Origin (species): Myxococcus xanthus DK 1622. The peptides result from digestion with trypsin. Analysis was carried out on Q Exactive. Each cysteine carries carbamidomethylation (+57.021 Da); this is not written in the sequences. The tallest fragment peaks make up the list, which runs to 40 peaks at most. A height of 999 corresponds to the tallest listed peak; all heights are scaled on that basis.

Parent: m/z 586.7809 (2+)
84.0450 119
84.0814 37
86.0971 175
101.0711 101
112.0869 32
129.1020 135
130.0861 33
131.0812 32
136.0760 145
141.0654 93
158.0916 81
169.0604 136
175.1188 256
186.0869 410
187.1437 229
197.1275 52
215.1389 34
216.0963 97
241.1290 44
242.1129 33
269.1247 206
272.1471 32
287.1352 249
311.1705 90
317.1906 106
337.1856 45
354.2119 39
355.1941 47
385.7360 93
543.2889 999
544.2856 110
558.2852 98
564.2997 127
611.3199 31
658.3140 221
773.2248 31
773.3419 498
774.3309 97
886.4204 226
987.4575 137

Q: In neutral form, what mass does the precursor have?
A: (m/z − 1.00728) × 2 = 1171.547 Da.

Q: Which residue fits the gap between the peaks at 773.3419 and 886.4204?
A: Taking the difference yields 113.0785, in agreement with leucine or isoleucine (L/I), residue mass 113.0841.

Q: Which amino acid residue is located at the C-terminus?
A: R = arginine.

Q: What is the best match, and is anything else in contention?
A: ANTLDDPEAAR
Probability correct: 99%
Competing matches: nothing close

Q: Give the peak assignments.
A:
ion	m/z
y1	175.1188
y3	317.1906
y5	543.2889
y5^2	272.1471
y6	658.3140
y7	773.3419
y8	886.4204
b2	186.0869
b3	287.1352
b2-NH3	169.0604
b3-H2O	269.1247
a2	158.0916
internal-TL-CO	187.1437
internal-TL-H2O	197.1275
internal-TL	215.1389
internal-NT	216.0963
imm. E-H2O	84.0450
imm. L/I	86.0971
imm. R-NH3	112.0869

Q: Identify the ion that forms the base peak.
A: It is y5 at m/z 543.2889: the last 5 residues (PEAAR), charge 1+.

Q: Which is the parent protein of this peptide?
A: Conserved domain protein (MXAN_5701, Q1D0I4), residues 63 to 73.

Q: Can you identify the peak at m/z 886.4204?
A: At m/z 886.4204 the ion is y8, which denotes the last 8 residues (LDDPEAAR), charge 1+.

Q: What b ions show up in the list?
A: b2 and b3.